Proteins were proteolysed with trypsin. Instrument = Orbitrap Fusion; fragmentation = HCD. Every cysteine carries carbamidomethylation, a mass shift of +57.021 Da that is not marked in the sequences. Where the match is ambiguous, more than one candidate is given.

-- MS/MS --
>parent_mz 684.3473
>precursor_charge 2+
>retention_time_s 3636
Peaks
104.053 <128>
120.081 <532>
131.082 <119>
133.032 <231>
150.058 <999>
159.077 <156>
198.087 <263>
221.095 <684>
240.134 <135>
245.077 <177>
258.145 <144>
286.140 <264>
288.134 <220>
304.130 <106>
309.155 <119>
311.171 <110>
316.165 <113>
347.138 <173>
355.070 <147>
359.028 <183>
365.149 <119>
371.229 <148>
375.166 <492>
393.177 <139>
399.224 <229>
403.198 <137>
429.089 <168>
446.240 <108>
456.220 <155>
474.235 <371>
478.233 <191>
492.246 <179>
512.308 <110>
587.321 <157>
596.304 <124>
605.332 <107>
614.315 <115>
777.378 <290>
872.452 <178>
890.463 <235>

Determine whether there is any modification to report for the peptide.
No, there is none to report.

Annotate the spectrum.
104.053 immonium M, 120.081 immonium F, 131.082 a2, 150.058 y1, 159.077 b2, 221.095 y2, 240.134 LGS-H2O internal, 258.145 LGS internal, 286.140 LGD internal, 288.134 b3-H2O, 347.138 y4-H2O, 365.149 y4, 371.229 ILGS internal, 375.166 b4-H2O, 393.177 b4, 399.224 LGDI internal, 474.235 b5-H2O, 478.233 y5, 492.246 b5, 587.321 b6-H2O, 605.332 b6, 777.378 b8, 872.452 b9-H2O, 890.463 b9

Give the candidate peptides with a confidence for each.
ASFSVLGDILGSAM
Certainty: firm
Alternatives: nothing close

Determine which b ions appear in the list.
b2, b4, b5, b6, b8 and b9.

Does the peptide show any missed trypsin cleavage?
No missed cleavages.

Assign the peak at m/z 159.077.
m/z 159.077, ion b2, the first 2 residues (AS), charge 1+.